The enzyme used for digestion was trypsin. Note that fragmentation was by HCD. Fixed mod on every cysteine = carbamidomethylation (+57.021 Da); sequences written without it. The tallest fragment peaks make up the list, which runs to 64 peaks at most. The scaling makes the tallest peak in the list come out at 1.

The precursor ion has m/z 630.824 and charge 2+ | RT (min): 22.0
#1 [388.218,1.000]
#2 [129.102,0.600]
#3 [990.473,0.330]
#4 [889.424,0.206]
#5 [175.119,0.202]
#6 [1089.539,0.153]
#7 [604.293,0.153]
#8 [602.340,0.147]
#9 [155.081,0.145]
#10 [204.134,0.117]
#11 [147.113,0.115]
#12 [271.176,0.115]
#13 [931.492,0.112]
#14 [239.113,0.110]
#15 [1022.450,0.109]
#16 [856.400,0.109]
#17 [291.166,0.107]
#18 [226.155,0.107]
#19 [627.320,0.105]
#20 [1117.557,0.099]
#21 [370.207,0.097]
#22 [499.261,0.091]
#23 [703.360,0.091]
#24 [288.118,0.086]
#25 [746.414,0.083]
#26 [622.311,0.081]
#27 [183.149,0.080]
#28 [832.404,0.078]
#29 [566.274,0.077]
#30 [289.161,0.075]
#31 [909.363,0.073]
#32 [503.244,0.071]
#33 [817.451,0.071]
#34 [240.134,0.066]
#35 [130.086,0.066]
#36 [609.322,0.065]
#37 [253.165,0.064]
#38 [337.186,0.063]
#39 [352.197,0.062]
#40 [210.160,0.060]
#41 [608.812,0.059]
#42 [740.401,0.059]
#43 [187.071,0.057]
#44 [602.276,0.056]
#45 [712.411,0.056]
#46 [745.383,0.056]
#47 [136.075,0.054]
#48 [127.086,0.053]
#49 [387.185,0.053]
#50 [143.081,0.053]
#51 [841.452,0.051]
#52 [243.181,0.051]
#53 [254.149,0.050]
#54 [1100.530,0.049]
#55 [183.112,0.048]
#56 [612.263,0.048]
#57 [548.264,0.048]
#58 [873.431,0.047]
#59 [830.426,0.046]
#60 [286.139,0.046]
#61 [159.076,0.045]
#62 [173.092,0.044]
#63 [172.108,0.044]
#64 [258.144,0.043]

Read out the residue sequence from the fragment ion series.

The precursor has m/z 630.824 and charge 2+, which gives a neutral mass of 1259.633 Da.

For the y series, read from the C-terminus and start from water plus a proton (19.018):
y1 147.113: +128.095 = K
y2 204.134: +57.021 = G
y3 291.166: +87.032 = S
y4 388.218: +97.052 = P
y5 503.244: +115.026 = D
y6 604.293: +101.049 = T
y7 703.360: +99.067 = V
y8 832.404: +129.044 = E
y9 889.424: +57.020 = G
y10 990.473: +101.049 = T
y11 1089.539: +99.066 = V
Final y -> MH+: 171.10 = K with the terminal +43.01

The b series goes from the N-terminus, and its starting value is a proton (1.007):
b1 172.108: +171.101 = K with the terminal +43.01
b2 271.176: +99.068 = V
b ion 873.431: +602.255 = an unassigned stretch

The spectrum is assigned to (carb)-KVTGEVTDPSGK, calculated mass 1259.636 Da.

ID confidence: very strong
Fragment ions: 388.218 -> y4, 129.102 -> y1-18, 990.473 -> y10, 889.424 -> y9, 1089.539 -> y11, 604.293 -> y6, 204.134 -> y2, 147.113 -> y1, 271.176 -> b2, 856.400 -> b8-17, 291.166 -> y3, 370.207 -> y4-18, 703.360 -> y7, 288.118 -> TGE internal, 622.311 -> prec-17^2, 832.404 -> y8, 503.244 -> y5, 240.134 -> VTG-18 internal, 130.086 -> y1-17, 253.165 -> b2-18, 187.071 -> GE internal, 387.185 -> VTGE internal, 243.181 -> a2, 254.149 -> b2-17, 873.431 -> b8, 286.139 -> GEV internal, 159.076 -> TG internal, 172.108 -> b1, 258.144 -> VTG internal